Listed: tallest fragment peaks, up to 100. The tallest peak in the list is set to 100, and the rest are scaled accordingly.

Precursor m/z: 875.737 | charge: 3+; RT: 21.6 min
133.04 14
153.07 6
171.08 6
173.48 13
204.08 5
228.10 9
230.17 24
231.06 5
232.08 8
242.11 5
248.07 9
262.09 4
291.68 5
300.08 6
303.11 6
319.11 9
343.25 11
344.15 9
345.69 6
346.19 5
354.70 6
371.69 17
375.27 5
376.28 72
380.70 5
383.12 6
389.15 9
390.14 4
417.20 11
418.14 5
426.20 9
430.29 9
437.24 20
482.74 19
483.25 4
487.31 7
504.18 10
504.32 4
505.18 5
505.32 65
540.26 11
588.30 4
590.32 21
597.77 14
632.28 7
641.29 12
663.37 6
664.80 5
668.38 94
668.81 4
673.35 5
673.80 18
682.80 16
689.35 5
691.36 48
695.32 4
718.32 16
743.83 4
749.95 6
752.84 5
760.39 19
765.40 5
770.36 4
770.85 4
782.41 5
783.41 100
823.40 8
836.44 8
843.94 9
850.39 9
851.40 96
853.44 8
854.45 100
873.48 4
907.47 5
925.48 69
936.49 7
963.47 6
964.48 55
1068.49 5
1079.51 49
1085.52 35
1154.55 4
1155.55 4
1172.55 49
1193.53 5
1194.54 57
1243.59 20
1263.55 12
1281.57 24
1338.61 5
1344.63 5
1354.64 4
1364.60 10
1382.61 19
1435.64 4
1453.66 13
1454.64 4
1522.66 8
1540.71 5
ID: [+229.1629]-LSC[+57.0215]TC[+57.0215]LDDSTASC[+57.0215]AADYEK[+229.1629]
Estimated confidence: 0.99
Mods: a TMT 6/10/11-plex tag on the N-terminus, carbamidomethylation on C3, carbamidomethylation on C5, carbamidomethylation on C13 and a TMT 6/10/11-plex tag on K19; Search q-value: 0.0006
Fragment ions: 133.04 (imm C(cam)), 204.08 (internal-C[+57.0215]A-CO), 230.17 (whole tag), 231.06 (internal-DD), 232.08 (internal-C[+57.0215]A), 248.07 (internal-SC[+57.0215]), 262.09 (internal-C[+57.0215]T), 303.11 (internal-C[+57.0215]AA), 319.11 (internal-ASC[+57.0215]), 343.25 (b1), 344.15 (internal-LDD), 376.28 (y1), 389.15 (internal-C[+57.0215]LD), 390.14 (internal-ASC[+57.0215]A), 418.14 (internal-C[+57.0215]AAD), 430.29 (b2), 487.31 (y2-H2O), 504.18 (internal-C[+57.0215]LDD), 505.32 (y2), 590.32 (b3), 663.37 (a4), 668.38 (y3), 673.35 (b4-H2O), 691.36 (b4), 765.40 (y4-H2O), 783.41 (y4), 823.40 (a5), 836.44 (y5-H2O), 851.40 (b5), 854.45 (y5), 907.47 (y6-H2O), 925.48 (y6), 936.49 (a6), 964.48 (b6), 1068.49 (y7-NH3), 1079.51 (b7), 1085.52 (y7), 1154.55 (y8-H2O), 1155.55 (y8-H2O isotope), 1172.55 (y8), 1194.54 (b8), 1243.59 (y9), 1263.55 (b9-H2O), 1281.57 (b9), 1344.63 (y10), 1364.60 (b10-H2O), 1382.61 (b10), 1435.64 (b11-H2O), 1453.66 (b11), 1522.66 (b12-H2O)

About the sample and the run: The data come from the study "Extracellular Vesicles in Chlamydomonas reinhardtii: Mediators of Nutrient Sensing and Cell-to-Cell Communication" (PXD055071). The sample was prepared from Chlamydomonas reinhardtii. Experimental condition: material: extracellular vesicles from culture medium. Enzymatic digestion was performed using trypsin. Acquisition: HCD on Orbitrap Fusion.